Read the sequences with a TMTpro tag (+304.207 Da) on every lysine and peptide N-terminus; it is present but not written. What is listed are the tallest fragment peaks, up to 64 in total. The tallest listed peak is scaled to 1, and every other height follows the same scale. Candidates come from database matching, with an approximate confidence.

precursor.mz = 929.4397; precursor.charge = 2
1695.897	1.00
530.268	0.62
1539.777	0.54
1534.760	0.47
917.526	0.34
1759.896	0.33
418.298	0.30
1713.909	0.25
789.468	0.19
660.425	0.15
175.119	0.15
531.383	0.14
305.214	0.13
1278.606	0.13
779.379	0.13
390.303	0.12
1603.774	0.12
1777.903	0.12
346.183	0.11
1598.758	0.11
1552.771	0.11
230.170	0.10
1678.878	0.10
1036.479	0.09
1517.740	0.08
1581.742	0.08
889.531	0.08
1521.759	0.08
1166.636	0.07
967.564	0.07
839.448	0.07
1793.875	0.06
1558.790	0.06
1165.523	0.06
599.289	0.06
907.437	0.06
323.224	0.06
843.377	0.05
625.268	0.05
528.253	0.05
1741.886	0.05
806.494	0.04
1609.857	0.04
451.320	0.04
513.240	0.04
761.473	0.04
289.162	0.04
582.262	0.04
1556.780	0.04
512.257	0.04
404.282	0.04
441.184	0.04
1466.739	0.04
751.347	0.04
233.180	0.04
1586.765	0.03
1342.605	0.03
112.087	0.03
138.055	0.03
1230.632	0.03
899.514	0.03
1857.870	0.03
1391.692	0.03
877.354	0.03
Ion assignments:
  112.087 immonium R-NH3
  175.119 y1
  289.162 y2
  305.214 intact tag
  346.183 y3
  390.303 a1
  418.298 b1
  512.257 y5-H2O
  513.240 y5-NH3
  530.268 y5
  531.383 b2
  599.289 y6-H3PO4
  660.425 b3
  761.473 a4
  789.468 b4
  843.377 y8-H3PO4
  877.354 y8-CH4SO
  889.531 a5
  899.514 b5-H2O
  917.526 b5
  1230.632 b8-H3PO4
  1342.605 y12-H3PO4
  1857.870 prec
Sequences that fit:
#1 LLEEQPM[Oxidation]S[Phospho]PSGNR, likely, 75%
#2 LLEEQP[Oxidation]MS[Phospho]PSGNR, unlikely, 20%
The peaks do not settle the modification site.
Precursor neutral mass: 1856.865 Da

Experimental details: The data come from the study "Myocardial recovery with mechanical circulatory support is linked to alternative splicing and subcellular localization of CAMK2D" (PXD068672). Taxonomy: Homo sapiens. The sample: material: left ventricular myocardium. enzyme=trypsin. The instrument used was Q Exactive HF-X. Charge deconvolution was applied to those fragments whose charge was readable.